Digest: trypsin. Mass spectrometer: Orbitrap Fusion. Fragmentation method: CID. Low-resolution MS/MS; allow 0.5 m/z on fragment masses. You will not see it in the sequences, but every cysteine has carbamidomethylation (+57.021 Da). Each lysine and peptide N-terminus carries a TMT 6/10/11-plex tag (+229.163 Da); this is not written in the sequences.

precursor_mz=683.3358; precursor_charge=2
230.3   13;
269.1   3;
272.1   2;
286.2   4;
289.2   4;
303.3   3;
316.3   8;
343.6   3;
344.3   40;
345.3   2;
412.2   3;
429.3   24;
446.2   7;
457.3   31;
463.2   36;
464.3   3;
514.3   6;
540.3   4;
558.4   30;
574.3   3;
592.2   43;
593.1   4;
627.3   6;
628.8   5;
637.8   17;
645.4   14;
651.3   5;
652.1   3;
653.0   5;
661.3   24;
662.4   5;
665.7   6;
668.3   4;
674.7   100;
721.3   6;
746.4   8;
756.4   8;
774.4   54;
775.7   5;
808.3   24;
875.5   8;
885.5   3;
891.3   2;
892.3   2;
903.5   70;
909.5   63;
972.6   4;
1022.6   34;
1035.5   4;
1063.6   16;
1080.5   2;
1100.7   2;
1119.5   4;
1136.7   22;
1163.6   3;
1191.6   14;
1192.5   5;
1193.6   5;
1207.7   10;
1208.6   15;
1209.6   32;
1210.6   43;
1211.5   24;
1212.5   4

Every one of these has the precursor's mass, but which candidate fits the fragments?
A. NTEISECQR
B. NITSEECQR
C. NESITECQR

Candidate B.

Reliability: 99%
Matched peaks: 303.3: y2, 463.2: y3, 592.2: y4, 721.3: y5, 808.3: y6, 909.5: y7, 1022.6: y8, 344.3: b1, 457.3: b2, 558.4: b3, 645.4: b4, 774.4: b5, 903.5: b6, 1063.6: b7, 1191.6: b8, 286.2: y2-NH3, 574.3: y4-H2O, 891.3: y7-H2O, 892.3: y7-NH3, 540.3: b3-H2O, 756.4: b5-H2O, 885.5: b6-H2O, 316.3: a1, 429.3: a2, 875.5: a6, 1035.5: a7, 1163.6: a8, 674.7: precursor-H2O++, 464.3: y3 13C, 593.1: y4 13C, 1192.5: b8 13C